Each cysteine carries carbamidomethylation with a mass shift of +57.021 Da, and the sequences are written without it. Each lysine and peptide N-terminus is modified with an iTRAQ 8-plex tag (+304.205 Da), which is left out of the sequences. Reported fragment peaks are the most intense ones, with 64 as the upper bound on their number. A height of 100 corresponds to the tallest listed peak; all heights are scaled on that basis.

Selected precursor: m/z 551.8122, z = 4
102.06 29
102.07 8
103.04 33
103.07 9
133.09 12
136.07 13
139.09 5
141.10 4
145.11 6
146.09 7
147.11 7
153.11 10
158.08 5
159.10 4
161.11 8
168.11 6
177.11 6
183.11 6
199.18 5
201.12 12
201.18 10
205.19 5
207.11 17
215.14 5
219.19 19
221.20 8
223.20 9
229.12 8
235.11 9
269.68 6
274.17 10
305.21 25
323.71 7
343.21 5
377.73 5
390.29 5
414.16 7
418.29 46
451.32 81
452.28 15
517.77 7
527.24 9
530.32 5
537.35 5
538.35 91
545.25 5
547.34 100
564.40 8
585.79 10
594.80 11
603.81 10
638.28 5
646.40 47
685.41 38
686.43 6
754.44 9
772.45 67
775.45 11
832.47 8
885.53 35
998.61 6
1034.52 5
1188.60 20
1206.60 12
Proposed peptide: IEVEGSDATIISFSK
Match probability: 0.99
Mods: only the fixed ones
Monoisotopic mass: 2203.2197 Da
Taxon: Phaeodactylum tricornutum
Neutral mass: 2203.220 Da
Identified fragments:
102.06 29 imm. E
102.07 8 ?
103.04 33 ?
103.07 9 ?
133.09 12 ?
136.07 13 ?
139.09 5 ?
141.10 4 ?
145.11 6 ?
146.09 7 ?
147.11 7 ?
153.11 10 ?
158.08 5 ?
159.10 4 ?
161.11 8 ?
168.11 6 ?
177.11 6 ?
183.11 6 IS-H2O internal
199.18 5 ?
201.12 12 IS internal
201.18 10 ?
205.19 5 ?
207.11 17 SF-CO internal
215.14 5 TI internal
219.19 19 ?
221.20 8 ?
223.20 9 ?
229.12 8 EV internal
235.11 9 SF internal
269.68 6 y2++
274.17 10 ?
305.21 25 tag ion
323.71 7 ?
343.21 5 y3++
377.73 5 y4-H2O++
390.29 5 ?
414.16 7 ?
418.29 46 b1
451.32 81 y1
452.28 15 ?
517.77 7 ?
527.24 9 ?
530.32 5 ?
537.35 5 ?
538.35 91 y2
545.25 5 ?
547.34 100 b2
564.40 8 ?
585.79 10 ?
594.80 11 ?
603.81 10 ?
638.28 5 ?
646.40 47 b3
685.41 38 y3
686.43 6 ?
754.44 9 y4-H2O
772.45 67 y4
775.45 11 b4
832.47 8 b5
885.53 35 y5
998.61 6 y6
1034.52 5 b7
1188.60 20 b9-H2O
1206.60 12 b9

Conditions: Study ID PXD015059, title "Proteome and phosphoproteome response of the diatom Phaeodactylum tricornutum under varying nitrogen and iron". The sample was obtained from Phaeodactylum tricornutum. Experimental condition: material: cells. The digestion used trypsin. The mass spectrometer used for acquisition was LTQ Orbitrap Velos.